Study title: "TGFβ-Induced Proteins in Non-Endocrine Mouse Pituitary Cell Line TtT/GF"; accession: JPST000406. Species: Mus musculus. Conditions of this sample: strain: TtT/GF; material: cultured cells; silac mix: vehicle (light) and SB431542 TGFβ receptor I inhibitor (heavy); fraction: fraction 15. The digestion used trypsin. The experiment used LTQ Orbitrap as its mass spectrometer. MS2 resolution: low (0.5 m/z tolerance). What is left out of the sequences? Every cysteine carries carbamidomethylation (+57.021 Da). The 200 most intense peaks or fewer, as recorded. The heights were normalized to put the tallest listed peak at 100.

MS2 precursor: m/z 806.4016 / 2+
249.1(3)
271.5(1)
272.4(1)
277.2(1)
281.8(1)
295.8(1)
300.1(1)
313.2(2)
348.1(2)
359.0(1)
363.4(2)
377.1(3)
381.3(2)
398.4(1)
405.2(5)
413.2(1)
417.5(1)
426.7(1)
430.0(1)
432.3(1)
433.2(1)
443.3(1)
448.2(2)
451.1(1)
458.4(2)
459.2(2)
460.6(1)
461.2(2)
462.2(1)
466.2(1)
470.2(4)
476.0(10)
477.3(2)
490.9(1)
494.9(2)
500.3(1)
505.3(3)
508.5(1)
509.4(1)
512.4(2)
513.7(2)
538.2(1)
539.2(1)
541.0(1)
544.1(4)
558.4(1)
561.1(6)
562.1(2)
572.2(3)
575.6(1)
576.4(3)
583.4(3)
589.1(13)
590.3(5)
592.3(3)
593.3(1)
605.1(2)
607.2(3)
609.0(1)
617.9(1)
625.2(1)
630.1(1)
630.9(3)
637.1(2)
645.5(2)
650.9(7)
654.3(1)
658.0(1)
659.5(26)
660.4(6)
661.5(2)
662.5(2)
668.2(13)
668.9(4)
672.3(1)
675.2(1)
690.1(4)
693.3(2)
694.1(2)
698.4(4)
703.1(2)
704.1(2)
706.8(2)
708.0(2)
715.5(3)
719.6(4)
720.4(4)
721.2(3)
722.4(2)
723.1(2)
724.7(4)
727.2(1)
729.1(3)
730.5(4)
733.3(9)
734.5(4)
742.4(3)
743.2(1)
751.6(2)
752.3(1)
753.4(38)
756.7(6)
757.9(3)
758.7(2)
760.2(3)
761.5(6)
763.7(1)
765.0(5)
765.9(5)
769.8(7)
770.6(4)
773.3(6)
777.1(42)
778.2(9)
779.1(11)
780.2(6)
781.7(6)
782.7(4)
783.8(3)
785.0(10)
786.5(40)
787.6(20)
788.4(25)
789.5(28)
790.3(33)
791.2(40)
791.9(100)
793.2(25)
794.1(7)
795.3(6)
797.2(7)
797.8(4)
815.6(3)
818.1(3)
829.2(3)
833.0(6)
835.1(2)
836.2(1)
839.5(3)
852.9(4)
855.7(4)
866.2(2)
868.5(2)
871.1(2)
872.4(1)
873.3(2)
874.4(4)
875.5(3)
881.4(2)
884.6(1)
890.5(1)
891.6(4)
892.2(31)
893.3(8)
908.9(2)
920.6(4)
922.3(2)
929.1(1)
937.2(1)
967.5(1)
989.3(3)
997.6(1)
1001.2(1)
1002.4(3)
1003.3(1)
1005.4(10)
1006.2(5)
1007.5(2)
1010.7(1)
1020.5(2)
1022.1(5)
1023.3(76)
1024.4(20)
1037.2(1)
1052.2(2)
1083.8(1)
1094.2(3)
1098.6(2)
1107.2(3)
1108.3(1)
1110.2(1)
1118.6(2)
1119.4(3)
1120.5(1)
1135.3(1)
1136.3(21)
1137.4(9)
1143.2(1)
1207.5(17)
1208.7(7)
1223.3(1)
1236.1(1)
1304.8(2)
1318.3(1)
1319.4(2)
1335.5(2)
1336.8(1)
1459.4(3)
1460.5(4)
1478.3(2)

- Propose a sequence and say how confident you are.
  YLQAIMDSNAQSHK[Label:13C(6)] - 99%

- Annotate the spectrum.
  476.0 -> b(4)+, 561.1 -> a(5)+, 572.2 -> b(5)-NH3+, 589.1 -> b(5)+, 590.3 -> b(5)+ iso1, 668.2 -> y(12)++, 690.1 -> y(6)+, 760.2 -> y(7)-NH3+, 777.1 -> y(7)+, 778.2 -> y(7)+ iso1, 892.2 -> y(8)+, 893.3 -> y(8)+ iso1, 1023.3 -> y(9)+, 1024.4 -> y(9)+ iso1, 1107.2 -> b(10)+, 1108.3 -> b(10)+ iso1, 1119.4 -> y(10)-NH3+, 1120.5 -> y(10)-NH3+ iso1, 1136.3 -> y(10)+, 1137.4 -> y(10)+ iso1, 1207.5 -> y(11)+, 1208.7 -> y(11)+ iso1, 1335.5 -> y(12)+

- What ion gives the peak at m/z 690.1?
  The ion at m/z 690.1 is y(6)+, corresponding to the last 6 residues (NAQSHK), charge 1+.

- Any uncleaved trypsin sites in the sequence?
  No missed sites.

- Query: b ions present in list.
  b4, b5 and b10.